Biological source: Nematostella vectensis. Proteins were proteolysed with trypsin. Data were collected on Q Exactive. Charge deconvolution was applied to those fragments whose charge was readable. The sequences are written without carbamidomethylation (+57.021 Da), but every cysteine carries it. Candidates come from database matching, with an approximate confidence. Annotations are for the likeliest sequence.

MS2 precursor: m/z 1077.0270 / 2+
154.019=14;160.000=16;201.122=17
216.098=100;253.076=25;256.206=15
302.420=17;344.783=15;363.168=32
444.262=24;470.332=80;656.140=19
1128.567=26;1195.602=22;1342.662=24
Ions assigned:
216.10 b(2)
363.17 b(3)
470.33 y(4)
1128.57 y(9)
1342.66 y(11)
Candidates, best first:
1. TNFFGMLDVYNSMYPLLK [good, 90%]
Modified residues: none
Error: +1.0 ppm
Matched intensity: 59%
Backbone bonds with an ion: 5 of 17
Residues the ladder does not order: T1-N2, F4-L7, D8-V9, Y10-Y14, P15-K18